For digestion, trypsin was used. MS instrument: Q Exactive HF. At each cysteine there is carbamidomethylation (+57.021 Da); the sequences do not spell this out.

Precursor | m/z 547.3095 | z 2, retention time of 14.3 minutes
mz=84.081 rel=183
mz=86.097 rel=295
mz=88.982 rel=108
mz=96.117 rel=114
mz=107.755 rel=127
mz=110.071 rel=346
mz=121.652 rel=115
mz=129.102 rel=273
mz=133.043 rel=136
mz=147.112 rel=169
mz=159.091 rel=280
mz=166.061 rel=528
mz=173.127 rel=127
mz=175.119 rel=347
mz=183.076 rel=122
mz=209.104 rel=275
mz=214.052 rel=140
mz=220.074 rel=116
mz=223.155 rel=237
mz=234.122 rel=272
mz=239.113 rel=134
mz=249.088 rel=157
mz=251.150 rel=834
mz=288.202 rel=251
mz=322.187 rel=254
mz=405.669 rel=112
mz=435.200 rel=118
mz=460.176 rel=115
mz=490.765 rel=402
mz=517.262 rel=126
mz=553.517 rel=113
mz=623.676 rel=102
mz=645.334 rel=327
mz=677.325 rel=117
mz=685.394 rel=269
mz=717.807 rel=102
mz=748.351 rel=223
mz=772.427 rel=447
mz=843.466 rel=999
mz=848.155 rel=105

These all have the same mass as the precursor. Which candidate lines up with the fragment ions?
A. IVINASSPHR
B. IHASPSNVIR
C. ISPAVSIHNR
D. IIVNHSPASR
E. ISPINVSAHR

(B)

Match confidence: 99%
Labelled peaks:
- L/I immonium, 86.097
- H immonium, 110.071
- y1, 175.119
- internal HA, 209.104
- a2, 223.155
- b2, 251.150
- y2, 288.202
- b3, 322.187
- y9²⁺, 490.765
- y6, 685.394
- y7, 772.427
- y8, 843.466